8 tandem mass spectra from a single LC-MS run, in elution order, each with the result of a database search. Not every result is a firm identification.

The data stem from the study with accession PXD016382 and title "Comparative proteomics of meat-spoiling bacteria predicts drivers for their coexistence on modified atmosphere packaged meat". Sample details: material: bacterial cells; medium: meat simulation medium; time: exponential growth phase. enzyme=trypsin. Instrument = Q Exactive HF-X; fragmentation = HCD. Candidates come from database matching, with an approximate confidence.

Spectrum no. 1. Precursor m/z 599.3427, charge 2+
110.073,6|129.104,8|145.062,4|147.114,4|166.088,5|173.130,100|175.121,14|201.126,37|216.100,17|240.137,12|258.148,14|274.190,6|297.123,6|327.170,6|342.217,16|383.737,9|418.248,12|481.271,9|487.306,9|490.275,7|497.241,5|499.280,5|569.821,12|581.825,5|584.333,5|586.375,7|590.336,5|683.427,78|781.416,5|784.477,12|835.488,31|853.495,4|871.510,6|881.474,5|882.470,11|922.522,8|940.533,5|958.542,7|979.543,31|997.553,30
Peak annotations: 175.12 (y_1+), 274.19 (y_2+), 487.31 (y_4+), 586.38 (y_5+), 683.43 (y_6+), 342.22 (y_6++), 784.48 (y_7+), 871.51 (y_8+), 940.53 (y_9+), 997.55 (y_10+), 499.28 (y_10++), 201.13 (b_2+), 258.15 (b_3+), 327.17 (b_4+), 383.74 (y_7-H2O++), 853.50 (y_8-H2O+), 922.52 (y_9-H2O+), 979.54 (y_10-H2O+), 490.28 (y_10-H2O++), 240.14 (b_3-H2O+), 497.24 (b_6-H2O+), 173.13 (a_2+), 590.34 (prec-H2O++)
Peptide call: SLGS[Dehydrated]STPVNVVR
Confidence in the match: 55%
Other possibilities: SLGSS[Dehydrated]TPVNVVR (prob. 30%)
These differ only in where the modification sits.

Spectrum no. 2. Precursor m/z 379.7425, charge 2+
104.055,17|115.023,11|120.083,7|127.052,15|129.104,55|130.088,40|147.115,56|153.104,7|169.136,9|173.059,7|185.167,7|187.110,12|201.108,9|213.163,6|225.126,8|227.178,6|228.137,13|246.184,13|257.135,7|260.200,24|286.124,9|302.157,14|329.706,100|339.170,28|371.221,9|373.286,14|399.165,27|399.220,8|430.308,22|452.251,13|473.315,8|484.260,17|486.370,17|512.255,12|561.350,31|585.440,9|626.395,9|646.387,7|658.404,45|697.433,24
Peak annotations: 147.12 (y_1+), 260.20 (y_2+), 373.29 (y_3+), 430.31 (y_4+), 561.35 (y_5+), 658.40 (y_6+), 329.71 (y_6++), 129.10 (y_1-H2O+), 130.09 (y_1-NH3+), 169.14 (a_2+), 227.18 (internal LL), 286.12 (internal PMG), 302.16 (internal MGL), 104.06 (imm(M))
Peptide call: VPMGLLK via the M+1 peak
Confidence in the match: 98%
Other possibilities: none in contention

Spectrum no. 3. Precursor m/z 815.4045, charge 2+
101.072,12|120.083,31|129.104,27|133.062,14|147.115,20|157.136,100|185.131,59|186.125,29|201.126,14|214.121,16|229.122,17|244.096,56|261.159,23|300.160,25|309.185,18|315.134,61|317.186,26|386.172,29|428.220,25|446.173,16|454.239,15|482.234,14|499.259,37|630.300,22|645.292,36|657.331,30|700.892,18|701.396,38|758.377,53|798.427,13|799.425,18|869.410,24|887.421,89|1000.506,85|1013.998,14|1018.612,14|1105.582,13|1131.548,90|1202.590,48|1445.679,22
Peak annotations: 147.12 (y_1+), 261.16 (y_2+), 645.29 (y_6+), 758.38 (y_7+), 887.42 (y_8+), 1000.51 (y_9+), 1131.55 (y_10+), 1202.59 (y_11+), 1445.68 (y_13+), 185.13 (b_2+), 300.16 (b_3+), 428.22 (b_4+), 499.26 (b_5+), 630.30 (b_6+), 129.10 (y_1-H2O+), 869.41 (y_8-H2O+), 482.23 (b_5-NH3+), 157.14 (a_2+), 201.13 (internal ID-CO), 229.12 (internal ID), 244.10 (internal DQ), 315.13 (internal DQA), 446.17 (internal DQAM), 101.07 (imm(Q))
Peptide call: AIDQAMIELDGT[Dehydrated]ENK
Confidence in the match: 40%
Other possibilities: AIDQAMIELD[Dehydrated]GTENK (prob. 25%); AIDQAMIELDGTE[Dehydrated]NK (prob. 20%)
These differ only in where the modification sits.

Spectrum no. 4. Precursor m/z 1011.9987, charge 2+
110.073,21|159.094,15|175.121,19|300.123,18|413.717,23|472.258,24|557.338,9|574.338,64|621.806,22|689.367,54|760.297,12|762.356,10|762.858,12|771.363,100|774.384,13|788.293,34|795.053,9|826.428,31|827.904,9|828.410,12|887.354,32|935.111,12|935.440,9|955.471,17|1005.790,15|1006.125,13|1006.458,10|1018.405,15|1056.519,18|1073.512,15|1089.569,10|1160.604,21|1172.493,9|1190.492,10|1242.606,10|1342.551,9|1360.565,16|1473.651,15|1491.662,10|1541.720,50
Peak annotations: 472.26 (y_4+), 774.38 (y_7+), 1089.57 (y_10+), 1160.60 (y_11+), 159.09 (imm(W))
Peptide call: MSTWEQVATTISNTPNNK via the M+1 peak
Confidence in the match: 60%
Other possibilities: VHNRDWIDGRPHAYMR (prob. 5%)
Another sequence also explains some of the peaks.

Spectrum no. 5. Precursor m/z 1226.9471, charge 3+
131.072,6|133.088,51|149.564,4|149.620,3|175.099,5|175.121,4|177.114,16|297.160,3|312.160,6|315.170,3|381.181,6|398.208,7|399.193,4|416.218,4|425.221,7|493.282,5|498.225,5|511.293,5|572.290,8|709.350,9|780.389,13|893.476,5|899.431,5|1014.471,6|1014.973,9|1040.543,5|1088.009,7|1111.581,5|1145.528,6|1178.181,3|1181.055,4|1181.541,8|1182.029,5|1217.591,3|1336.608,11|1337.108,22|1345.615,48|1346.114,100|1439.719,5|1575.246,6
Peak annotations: 899.43 (y_8+), 1575.25 (y_28++), 315.17 (b_3+), 416.22 (b_4+), 297.16 (b_3-H2O+), 398.21 (b_4-H2O+), 399.19 (b_4-NH3+), 511.29 (b_5-H2O+)
Peptide call: QSVTIPDFDLVEYETPASDQISVMIHDDNLASK via the M+1 peak
Confidence in the match: 60%
Other possibilities: none in contention

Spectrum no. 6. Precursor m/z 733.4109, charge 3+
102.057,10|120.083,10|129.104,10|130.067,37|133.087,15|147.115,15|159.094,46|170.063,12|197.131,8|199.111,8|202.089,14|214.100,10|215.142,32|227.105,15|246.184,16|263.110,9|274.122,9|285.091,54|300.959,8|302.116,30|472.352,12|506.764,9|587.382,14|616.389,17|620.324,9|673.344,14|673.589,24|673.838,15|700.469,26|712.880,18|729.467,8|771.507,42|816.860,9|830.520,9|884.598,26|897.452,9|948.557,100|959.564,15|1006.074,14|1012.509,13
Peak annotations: 147.12 (y_1+), 246.18 (y_2+), 472.35 (y_4+), 587.38 (y_5+), 700.47 (y_6+), 771.51 (y_7+), 884.60 (y_8+), 948.56 (y_17++), 1006.07 (y_18++), 302.12 (b_2+), 1012.51 (b_8+), 129.10 (y_1-H2O+), 274.12 (a_2+), 102.06 (imm(E)), 159.09 (imm(W))
Peptide call: WDPNTRLEETALALDLLVK via the M+1 peak
Confidence in the match: 99%
Other possibilities: none in contention

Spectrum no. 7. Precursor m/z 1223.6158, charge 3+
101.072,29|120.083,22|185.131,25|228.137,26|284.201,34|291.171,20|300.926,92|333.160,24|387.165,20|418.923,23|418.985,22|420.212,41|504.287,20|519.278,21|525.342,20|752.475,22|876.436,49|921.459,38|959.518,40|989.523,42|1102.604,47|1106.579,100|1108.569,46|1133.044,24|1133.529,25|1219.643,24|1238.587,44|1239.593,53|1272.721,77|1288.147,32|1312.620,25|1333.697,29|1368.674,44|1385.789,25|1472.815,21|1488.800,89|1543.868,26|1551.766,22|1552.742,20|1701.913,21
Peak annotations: 291.17 (y_3+), 420.21 (y_4+), 519.28 (y_5+), 876.44 (y_8+), 989.52 (y_9+), 1102.60 (y_10+), 1272.72 (y_12+), 1385.79 (y_13+), 1472.82 (y_14+), 1543.87 (y_15+), 1701.91 (y_17+), 333.16 (b_3+), 921.46 (b_8+), 284.20 (internal IGL), 101.07 (imm(Q)), 120.08 (imm(F))
Peptide call: FGQPTDKFPTNM[Oxidation]AQN[Deamidated]GNTSAASIGLLLDELVESGK via the M+1 peak
Confidence in the match: 60%
Other possibilities: FGQPTDKFPTN[Deamidated]M[Oxidation]AQNGNTSAASIGLLLDELVESGK via the M+1 peak (prob. 10%); FGQPTDKFPTNM[Oxidation]AQNGN[Deamidated]TSAASIGLLLDELVESGK via the M+1 peak (prob. 10%); FGQPTDKFPTNM[Oxidation]AQNGNTSAASIGLLLDELVESGK via the M+2 peak (prob. 5%)
A deamidated peptide is hard to tell from a heavier isotope of the unmodified one.

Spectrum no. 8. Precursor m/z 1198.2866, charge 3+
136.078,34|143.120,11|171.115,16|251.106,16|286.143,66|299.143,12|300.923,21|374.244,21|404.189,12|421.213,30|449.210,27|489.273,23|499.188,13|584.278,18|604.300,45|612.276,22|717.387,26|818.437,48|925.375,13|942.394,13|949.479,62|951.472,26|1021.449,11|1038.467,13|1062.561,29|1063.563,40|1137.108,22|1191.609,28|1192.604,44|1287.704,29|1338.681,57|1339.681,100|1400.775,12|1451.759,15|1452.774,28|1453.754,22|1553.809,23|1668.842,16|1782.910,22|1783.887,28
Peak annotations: 1287.70 (y_12+), 1400.78 (y_13+), 1137.11 (y_21++), 136.08 (imm(Y))
Peptide call: LNDAYVGMNDIIPESGNFQLITTNDAEALALLR via the M+1 peak
Confidence in the match: 25%
Other possibilities: none in contention